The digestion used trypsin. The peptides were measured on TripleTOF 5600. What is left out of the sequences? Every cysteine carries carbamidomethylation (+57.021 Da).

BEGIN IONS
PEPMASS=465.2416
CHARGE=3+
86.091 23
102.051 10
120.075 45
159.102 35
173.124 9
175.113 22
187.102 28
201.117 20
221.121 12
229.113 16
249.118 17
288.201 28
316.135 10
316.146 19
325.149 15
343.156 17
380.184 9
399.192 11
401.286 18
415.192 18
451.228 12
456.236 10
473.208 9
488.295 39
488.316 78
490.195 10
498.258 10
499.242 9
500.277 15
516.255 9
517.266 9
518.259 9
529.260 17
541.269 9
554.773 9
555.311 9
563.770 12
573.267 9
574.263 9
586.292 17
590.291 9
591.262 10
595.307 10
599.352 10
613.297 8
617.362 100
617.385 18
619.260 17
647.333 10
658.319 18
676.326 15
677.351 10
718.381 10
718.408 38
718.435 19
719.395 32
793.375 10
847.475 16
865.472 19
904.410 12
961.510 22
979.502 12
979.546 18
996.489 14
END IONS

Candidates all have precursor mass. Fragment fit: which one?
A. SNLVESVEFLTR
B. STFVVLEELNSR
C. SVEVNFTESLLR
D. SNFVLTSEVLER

The answer is C. Matched fragment ions of the b and y series: 0 for A, 0 for B, 10 for C and 0 for D.

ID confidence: 99%
Peak annotations: 288.201 -> y2, 316.146 -> b3, 325.149 -> internal EVN-H2O, 343.156 -> internal EVN, 401.286 -> y3, 488.316 -> y4, 529.260 -> b5, 595.307 -> y10-H2O 2+, 599.352 -> y5-H2O, 617.362 -> y5, 658.319 -> b6-H2O, 676.326 -> b6, 718.408 -> y6, 847.475 -> y7-H2O, 865.472 -> y7, 961.510 -> y8-H2O, 979.502 -> y8